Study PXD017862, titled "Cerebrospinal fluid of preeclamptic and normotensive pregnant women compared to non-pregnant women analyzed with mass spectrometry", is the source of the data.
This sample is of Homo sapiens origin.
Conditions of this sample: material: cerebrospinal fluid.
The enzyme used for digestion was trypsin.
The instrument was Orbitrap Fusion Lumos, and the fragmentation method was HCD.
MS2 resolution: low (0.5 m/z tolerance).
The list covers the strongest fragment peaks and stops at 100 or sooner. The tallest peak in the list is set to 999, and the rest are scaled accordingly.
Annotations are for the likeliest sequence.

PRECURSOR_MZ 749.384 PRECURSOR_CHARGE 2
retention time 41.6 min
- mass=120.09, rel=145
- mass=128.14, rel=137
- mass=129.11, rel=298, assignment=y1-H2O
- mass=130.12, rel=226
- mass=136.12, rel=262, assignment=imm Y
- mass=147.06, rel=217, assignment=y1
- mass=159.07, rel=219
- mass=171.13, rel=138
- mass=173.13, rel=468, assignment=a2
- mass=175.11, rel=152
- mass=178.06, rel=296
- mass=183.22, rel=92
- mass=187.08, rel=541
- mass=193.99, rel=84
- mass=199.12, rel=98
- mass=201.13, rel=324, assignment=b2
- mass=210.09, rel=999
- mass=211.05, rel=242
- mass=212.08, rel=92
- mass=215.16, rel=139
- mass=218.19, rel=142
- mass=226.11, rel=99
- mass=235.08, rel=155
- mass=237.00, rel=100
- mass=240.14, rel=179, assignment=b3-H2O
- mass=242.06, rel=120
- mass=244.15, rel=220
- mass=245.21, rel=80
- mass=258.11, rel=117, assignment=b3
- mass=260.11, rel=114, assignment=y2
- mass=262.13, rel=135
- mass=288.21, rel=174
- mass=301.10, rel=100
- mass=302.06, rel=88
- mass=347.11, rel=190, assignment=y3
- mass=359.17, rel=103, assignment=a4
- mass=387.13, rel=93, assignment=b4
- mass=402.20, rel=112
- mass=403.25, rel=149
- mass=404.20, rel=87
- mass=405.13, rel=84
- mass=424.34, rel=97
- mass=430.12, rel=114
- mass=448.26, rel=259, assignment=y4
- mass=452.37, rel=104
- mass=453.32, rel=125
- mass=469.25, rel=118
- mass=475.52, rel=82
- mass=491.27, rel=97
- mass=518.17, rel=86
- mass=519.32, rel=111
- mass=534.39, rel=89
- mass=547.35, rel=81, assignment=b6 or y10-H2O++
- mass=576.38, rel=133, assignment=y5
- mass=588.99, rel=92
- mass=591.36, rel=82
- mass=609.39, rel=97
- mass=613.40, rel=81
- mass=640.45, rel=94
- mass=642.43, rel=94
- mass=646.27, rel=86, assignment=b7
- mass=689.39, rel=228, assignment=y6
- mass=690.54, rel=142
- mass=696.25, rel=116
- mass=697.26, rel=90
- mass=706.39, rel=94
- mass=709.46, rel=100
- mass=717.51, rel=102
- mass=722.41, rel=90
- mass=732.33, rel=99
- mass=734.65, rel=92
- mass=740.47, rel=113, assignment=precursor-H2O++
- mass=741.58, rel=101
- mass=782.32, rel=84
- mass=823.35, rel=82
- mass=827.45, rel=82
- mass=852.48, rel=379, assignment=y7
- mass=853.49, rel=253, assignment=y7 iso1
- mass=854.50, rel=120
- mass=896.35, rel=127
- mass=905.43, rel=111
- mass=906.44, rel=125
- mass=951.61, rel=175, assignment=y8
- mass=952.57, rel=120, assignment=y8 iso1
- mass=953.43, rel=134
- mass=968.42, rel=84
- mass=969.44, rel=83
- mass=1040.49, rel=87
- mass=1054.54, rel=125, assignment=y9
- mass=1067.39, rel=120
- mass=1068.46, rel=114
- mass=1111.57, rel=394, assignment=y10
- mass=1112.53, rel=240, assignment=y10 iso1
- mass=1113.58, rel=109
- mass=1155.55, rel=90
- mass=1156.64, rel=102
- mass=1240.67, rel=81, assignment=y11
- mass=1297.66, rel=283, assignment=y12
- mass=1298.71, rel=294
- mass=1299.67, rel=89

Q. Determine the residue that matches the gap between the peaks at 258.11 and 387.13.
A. Spacing 129.02 -> glutamate (E), residue mass 129.04.

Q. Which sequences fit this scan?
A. VTGEGCVYLQTSLK [99%]

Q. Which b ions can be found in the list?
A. b2, b3, b4 and b7.